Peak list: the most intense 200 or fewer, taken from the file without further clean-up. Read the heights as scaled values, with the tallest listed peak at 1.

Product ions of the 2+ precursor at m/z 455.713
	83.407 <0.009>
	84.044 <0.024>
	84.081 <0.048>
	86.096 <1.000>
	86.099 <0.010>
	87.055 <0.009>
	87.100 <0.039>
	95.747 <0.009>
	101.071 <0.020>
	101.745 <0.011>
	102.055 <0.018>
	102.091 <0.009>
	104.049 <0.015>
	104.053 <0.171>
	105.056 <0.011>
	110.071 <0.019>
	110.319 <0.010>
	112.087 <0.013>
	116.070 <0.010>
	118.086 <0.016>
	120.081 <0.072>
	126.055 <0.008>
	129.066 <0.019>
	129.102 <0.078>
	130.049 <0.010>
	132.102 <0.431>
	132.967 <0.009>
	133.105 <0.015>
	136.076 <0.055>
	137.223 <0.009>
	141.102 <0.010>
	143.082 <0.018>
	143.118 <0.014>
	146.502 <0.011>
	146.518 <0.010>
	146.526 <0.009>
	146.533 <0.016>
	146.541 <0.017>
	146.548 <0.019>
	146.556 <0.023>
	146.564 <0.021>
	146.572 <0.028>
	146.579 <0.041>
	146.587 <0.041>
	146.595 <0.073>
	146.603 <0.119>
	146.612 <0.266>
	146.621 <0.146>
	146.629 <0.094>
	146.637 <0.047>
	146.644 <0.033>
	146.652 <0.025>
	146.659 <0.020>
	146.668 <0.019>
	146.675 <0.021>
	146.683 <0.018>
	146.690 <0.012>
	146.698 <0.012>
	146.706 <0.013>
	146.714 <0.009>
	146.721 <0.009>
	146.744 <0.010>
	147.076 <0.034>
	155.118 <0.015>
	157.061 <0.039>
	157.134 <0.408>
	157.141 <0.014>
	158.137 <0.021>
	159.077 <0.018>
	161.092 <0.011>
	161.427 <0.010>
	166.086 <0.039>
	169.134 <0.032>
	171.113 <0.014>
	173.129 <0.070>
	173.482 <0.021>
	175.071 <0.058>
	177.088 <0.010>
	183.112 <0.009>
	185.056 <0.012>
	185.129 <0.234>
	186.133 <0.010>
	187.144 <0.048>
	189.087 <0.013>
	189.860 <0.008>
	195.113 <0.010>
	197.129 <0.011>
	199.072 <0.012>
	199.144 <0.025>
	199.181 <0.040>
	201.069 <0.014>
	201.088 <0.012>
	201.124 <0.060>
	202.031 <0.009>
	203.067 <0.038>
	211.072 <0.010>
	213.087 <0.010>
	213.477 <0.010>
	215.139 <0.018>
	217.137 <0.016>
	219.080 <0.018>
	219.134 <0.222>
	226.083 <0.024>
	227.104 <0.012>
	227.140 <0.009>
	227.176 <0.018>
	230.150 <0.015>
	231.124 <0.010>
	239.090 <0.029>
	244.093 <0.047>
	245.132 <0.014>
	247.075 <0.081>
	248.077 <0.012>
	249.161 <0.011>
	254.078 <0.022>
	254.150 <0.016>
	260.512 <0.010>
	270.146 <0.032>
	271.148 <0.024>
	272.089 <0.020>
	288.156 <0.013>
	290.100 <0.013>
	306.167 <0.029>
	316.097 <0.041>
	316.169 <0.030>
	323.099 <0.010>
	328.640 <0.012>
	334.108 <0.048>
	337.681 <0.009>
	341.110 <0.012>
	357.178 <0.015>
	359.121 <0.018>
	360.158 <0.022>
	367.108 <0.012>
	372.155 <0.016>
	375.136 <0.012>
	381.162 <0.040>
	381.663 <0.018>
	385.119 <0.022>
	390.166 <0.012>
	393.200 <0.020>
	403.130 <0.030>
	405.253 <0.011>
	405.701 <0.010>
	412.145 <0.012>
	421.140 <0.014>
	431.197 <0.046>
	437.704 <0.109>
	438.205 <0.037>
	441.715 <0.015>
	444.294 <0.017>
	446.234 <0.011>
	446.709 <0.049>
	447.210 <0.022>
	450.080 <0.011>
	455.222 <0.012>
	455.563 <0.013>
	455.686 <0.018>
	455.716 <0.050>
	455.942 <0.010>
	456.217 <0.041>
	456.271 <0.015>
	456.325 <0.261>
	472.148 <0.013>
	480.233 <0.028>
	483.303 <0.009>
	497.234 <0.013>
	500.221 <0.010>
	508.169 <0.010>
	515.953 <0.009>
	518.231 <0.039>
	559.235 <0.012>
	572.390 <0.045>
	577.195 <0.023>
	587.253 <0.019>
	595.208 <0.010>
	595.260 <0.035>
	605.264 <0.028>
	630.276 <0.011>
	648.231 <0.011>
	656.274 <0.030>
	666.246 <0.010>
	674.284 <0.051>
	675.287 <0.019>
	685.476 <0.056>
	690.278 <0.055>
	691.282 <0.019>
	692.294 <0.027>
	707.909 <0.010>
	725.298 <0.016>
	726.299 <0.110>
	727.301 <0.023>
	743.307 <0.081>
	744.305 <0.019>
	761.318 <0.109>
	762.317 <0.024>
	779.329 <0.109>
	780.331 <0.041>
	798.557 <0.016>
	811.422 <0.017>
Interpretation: ALMDSSSSL (very high, 99%)
Mods: none; Formula: C36H63N9O16S; Explained intensity: 52%; Bonds covered: 7 of 8; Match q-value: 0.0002; Organism: Homo sapiens
Assignments: 86.096: imm(L/I); 132.102: y1; 157.134: a2; 185.129: b2; 219.134: y2; 104.053: imm(M); 726.299: y7; 779.329: b8; 761.318: b8-H2O; 247.075: int(MD); 201.124: y2-H2O; 175.071: int(SS); 674.284: b7-H2O; 455.716: precursor++; 446.709: precursor-H2O++; 334.108: int(MDS); 431.197: b4; 456.217: precursor++ 13C; 316.097: int(MDS-H2O); 780.331: b8 13C; 518.231: b5; 87.100: imm(L/I) 13C; 157.061: int(SS-H2O); 203.067: int(DS); 595.260: y6; 147.076: int(SS-CO); 316.169: b3; 306.167: y3; 605.264: b6; 480.233: y5; 692.294: b7; 762.317: b8-H2O 13C; 727.301: y7 13C; 360.158: int(LMD); 447.210: precursor-H2O++ 13C; 158.137: a2 13C; 393.200: y4; 272.089: int(DSS-H2O); 675.287: b7-H2O 13C; 587.253: b6-H2O; 219.080: int(MD-CO); 217.137: int(LM-CO); 133.105: y1 13C; 245.132: int(LM); 421.140: int(MDSS); 290.100: int(DSS); 288.156: y3-H2O; 185.056: int(DS-H2O); 248.077: int(MD) 13C; 105.056: imm(M) 13C; 500.221: b5-H2O; 186.133: b2 13C

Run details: The origin of the sample is Homo sapiens. The sample: run type: fraction series; strain: SK-N-MC expressing HLA-A*02:01; material: cells; health: Ewing sarcoma; treatment: interferon gamma; dose: 100 IU/mL; time: 24 h; extract: HLA class I peptides (bb7.2 immunoprecipitation); fraction: 5. The workflow contained no protease digestion step. Acquisition: HCD on Orbitrap Fusion.